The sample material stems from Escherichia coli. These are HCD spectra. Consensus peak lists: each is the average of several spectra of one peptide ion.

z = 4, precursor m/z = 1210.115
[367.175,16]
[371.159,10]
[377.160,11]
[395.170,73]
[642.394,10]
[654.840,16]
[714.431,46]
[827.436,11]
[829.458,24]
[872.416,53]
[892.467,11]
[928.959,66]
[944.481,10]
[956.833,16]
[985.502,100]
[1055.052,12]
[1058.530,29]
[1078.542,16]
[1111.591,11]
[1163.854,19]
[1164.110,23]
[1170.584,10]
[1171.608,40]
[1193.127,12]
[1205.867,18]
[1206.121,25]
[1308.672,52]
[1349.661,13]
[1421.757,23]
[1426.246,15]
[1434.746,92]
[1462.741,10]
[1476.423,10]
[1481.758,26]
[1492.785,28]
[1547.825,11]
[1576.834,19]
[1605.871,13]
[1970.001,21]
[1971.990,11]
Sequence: ADHAPHVEIERLEMDIIPSGELYLNFGNALALHLNDDGIQLQR, 0.90
Theoretical neutral mass: 4836.4294 Da
Share of listed intensity explained: 81%
Backbone bonds with an ion: 18 of 42
Fragment annotation: y6 = 714.431; y7 = 829.458; y8 = 944.481; y9 = 1058.530; y10 = 1171.608; y11 = 1308.672; y11 2+ = 654.840; y12 = 1421.757; y13 = 1492.785; y14 = 1605.871; y19 2+ = 1055.052; y20 2+ = 1111.591; y21 2+ = 1193.127; y26 2+ = 1434.746; y26 3+ = 956.833; y28 2+ = 1547.825; b4 = 395.170; b10 3+ = 367.175; b15 2+ = 872.416; b16 2+ = 928.959; b17 = 1970.001; b17 2+ = 985.502; b21 2+ = 1170.584; b4-H2O = 377.160; precursor-NH3 4+ = 1205.867; int(PSGE) = 371.159; precursor-NH3 4+ isotope = 1206.121